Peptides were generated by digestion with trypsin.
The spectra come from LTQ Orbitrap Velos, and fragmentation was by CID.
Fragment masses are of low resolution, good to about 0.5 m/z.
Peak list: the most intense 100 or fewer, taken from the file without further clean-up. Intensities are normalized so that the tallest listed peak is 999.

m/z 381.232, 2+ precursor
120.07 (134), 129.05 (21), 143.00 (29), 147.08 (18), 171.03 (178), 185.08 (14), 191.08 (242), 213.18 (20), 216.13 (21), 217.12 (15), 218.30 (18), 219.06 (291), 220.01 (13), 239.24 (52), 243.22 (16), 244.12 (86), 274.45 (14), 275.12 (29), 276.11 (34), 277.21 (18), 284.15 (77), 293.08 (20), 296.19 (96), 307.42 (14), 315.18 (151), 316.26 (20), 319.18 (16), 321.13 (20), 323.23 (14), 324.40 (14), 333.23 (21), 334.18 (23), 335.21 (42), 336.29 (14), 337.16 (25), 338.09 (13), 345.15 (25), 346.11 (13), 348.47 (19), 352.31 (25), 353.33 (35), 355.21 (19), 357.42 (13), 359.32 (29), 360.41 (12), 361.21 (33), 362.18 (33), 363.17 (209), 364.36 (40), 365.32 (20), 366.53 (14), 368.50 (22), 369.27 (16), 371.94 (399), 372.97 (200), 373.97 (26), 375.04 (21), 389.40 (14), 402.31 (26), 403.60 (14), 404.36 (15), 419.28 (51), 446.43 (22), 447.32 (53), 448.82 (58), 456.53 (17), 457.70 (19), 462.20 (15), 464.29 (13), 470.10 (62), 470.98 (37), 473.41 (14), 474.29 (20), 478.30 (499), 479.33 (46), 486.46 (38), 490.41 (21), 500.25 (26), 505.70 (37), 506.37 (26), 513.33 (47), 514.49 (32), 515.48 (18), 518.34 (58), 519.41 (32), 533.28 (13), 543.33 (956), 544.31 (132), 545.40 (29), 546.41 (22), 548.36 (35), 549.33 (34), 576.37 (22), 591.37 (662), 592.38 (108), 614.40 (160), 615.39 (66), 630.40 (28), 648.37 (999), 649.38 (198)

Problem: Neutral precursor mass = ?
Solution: 760.449 Da, where the mass equals 2 times (m/z − 1.00728).

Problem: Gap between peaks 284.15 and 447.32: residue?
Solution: A difference of 163.17 is observed; it matches tyrosine (Y), residue mass 163.06.

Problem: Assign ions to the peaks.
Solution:
171.03 → b2
284.15 → b3
296.19 → y5++
315.18 → y3
371.94 → precursor-H2O++
447.32 → b4
478.30 → y4
479.33 → y4 isotope
591.37 → y5
592.38 → y5 isotope
648.37 → y6
649.38 → y6 isotope

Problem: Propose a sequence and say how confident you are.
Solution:
  IGIYPAK, 0.99

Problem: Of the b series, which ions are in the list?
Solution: b2, b3 and b4.

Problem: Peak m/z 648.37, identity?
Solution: m/z 648.37, ion y6, the last 6 residues (GIYPAK), charge 1+.

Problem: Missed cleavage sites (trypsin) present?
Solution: Missed sites: 0.